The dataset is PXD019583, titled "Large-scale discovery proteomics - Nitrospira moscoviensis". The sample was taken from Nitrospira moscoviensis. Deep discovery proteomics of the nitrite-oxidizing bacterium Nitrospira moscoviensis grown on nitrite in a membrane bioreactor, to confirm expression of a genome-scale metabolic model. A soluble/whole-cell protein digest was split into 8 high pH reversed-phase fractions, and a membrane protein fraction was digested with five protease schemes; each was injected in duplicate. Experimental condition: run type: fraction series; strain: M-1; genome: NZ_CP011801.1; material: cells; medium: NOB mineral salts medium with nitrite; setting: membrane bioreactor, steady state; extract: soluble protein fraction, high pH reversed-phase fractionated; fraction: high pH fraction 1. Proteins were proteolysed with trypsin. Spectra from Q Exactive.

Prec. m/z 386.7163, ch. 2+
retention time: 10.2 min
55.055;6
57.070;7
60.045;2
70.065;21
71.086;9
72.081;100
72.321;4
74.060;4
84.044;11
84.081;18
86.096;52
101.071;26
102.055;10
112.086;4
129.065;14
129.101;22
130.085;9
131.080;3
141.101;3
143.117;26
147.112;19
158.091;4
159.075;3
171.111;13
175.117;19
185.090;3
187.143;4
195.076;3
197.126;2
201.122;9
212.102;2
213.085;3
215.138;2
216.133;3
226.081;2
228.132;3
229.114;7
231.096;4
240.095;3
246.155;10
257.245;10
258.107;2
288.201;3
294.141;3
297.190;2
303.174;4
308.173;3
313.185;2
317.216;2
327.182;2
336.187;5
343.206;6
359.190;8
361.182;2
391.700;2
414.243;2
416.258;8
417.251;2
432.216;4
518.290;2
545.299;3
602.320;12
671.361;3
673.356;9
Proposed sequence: VAGEIGAR [0.99]
Chemical formula: C32H57N11O11
Theoretical neutral mass: 771.4239 Da
Mass error: -7.6 ppm
Backbone bonds with an ion: 7 of 7
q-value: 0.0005
Species: Nitrospira moscoviensis
Precursor neutral mass: 771.418 Da
Peak identities:
| m/z | ion |
|---|---|
| 72.081 | immonium V |
| 84.044 | immonium E-H2O |
| 86.096 | immonium L/I |
| 101.071 | internal-AG-CO |
| 102.055 | immonium E |
| 112.086 | immonium R-NH3 |
| 129.065 | internal-AG |
| 143.117 | a2 |
| 158.091 | y1-NH3 |
| 171.111 | b2 |
| 175.117 | y1 |
| 228.132 | b3 |
| 240.095 | internal-AGE-H2O |
| 246.155 | y2 |
| 258.107 | internal-AGE |
| 303.174 | y3 |
| 416.258 | y4 |
| 545.299 | y5 |
| 602.320 | y6 |
| 673.356 | y7 |